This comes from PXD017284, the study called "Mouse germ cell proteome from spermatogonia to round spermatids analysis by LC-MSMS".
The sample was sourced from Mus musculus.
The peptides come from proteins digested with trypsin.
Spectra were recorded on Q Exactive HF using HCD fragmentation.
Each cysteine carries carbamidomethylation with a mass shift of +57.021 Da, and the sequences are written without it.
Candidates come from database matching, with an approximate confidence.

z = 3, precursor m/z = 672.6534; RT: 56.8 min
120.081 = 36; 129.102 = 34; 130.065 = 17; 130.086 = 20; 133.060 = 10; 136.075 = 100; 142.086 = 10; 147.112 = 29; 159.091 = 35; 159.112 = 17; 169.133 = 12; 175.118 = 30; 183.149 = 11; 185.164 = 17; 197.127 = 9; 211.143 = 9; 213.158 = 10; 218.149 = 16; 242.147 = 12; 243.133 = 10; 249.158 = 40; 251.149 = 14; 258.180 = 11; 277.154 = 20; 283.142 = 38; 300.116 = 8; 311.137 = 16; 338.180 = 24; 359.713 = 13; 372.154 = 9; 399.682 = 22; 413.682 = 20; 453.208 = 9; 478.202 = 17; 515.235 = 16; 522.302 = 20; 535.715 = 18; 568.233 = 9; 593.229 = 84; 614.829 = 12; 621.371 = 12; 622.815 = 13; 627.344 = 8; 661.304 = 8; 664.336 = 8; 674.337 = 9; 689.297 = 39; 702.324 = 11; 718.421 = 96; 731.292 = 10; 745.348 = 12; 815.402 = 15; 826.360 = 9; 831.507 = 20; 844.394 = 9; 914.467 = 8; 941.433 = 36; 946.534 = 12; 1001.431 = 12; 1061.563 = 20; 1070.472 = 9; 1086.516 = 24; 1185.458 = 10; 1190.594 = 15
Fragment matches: 175.118 = y1 +R, 522.302 = y4 +YLA, 621.371 = y5 +V, 718.421 = y6 +P, 359.713 = y6^2+, 831.507 = y7 +L, 946.534 = y8 +D, 1061.563 = y9 +D, 1190.594 = y10 +E, 664.336 = y11^2+ +H, 515.235 = b4, 689.297 = b6 +SS, 826.360 = b7 +H, 413.682 = b7^2+, 478.202 = b8^2+ +E, 535.715 = b9^2+ +D, 1185.458 = b10 +D, 593.229 = b10^2+, 661.304 = a6, 169.133 = internal PV-28, 183.149 = internal LP-28, 197.127 = internal PV, 211.143 = internal LP, 249.158 = internal YL-28, 277.154 = internal YL, 136.075 = imm(Y), 159.091 = imm(W)
Possible sequences:
1. RGWDSSHEDDLPVYLAR, probability 0.99
Molecular formula: C88H130N26O29 | Calculated monoisotopic mass: 2014.9497 Da | Mass error: -5.6 ppm | Explained intensity: 55% | Backbone bonds with an ion: 10 of 16 | Taxon: Mus musculus